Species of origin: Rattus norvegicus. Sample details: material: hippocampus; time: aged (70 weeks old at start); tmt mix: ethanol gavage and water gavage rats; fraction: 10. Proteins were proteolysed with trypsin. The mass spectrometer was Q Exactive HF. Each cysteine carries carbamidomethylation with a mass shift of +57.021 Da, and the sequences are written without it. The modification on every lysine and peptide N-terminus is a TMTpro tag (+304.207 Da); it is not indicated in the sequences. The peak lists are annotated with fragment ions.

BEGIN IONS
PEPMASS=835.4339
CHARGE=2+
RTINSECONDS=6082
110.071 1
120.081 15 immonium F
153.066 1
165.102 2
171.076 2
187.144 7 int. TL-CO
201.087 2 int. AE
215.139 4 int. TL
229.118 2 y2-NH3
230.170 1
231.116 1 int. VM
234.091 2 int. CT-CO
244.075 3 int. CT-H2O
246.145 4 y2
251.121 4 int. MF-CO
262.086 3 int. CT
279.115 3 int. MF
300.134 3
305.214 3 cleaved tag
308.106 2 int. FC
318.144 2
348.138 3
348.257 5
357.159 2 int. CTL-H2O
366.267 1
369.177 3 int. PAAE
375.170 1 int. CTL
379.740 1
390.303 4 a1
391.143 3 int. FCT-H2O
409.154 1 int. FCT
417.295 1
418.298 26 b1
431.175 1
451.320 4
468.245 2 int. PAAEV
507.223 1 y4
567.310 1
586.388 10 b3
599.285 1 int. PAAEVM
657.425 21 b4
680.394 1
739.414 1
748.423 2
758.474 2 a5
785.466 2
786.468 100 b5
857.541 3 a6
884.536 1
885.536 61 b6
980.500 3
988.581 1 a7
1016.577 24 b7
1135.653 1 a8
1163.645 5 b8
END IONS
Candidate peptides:
1. LPAAEVMFCTLN (prob. 99%)
Modifications: only the fixed ones
Molecular formula: C68[13C]7H121N15[15N]2O21S2
Mass error: -0.4 ppm
Intensity explained: 89%
Bonds covered: 8 of 11
Neutral mass: 1668.853 Da
Specificity: one end was not made by the enzyme